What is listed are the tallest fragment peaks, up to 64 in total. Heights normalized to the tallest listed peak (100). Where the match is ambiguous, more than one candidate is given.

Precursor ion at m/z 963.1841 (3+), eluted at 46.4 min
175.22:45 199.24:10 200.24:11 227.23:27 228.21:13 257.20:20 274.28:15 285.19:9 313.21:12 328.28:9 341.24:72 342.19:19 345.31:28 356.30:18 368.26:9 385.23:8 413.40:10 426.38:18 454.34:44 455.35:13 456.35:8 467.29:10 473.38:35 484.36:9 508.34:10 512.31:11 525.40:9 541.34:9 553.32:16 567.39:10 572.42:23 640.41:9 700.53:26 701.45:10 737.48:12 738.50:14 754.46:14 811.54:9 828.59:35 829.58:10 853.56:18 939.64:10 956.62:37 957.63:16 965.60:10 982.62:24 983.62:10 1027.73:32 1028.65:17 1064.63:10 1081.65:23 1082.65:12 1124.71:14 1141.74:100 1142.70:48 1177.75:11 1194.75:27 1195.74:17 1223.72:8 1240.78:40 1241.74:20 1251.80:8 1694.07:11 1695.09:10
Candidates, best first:
#1 VGGGIQQNVEVLPENLVNAQQQVQAVR [almost certain]
Mods: none; Backbone bonds with an ion: 18 of 26; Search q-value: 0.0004; Protein match: Hexamerin 110 (Hex110, A0A7M6UMR7); Neutral mass: 2886.530 Da
Marked peaks: 175.22 y1+, 274.28 y2+, 345.31 y3+, 473.38 y4+, 572.42 y5+, 700.53 y6+, 828.59 y7+, 956.62 y8+, 1027.73 y9+, 1141.74 y10+, 1240.78 y11+, 1694.07 y15+, 512.31 b6+, 640.41 b7+, 754.46 b8+, 853.56 b9+, 982.62 b10+, 1081.65 b11+, 541.34 b11++, 1194.75 b12+, 328.28 y3-NH3+, 811.54 y7-NH3+, 939.64 y8-NH3+, 1223.72 y11-NH3+, 737.48 b8-NH3+, 965.60 b10-NH3+, 1064.63 b11-NH3+, 1177.75 b12-NH3+, 356.30 a5+, 484.36 a6+, 1124.71 y20++ or y10-NH3+, 701.45 y6+ isotope, 829.58 y7+ isotope, 957.63 y8+ isotope, 983.62 b10+ isotope, 1028.65 y9+ isotope, 1082.65 b11+ isotope, 1142.70 y10+ isotope, 1195.74 b12+ isotope, 1241.74 y11+ isotope, 1695.09 y15+ isotope

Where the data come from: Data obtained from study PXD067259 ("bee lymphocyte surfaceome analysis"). Origin (species): Apis mellifera. Sample details: material: hemocytes; extract: cell-surface tryptic shaving peptides. Digested with trypsin. These are HCD spectra acquired on Orbitrap Exploris 240. Fragment masses are of low resolution, good to about 0.5 m/z.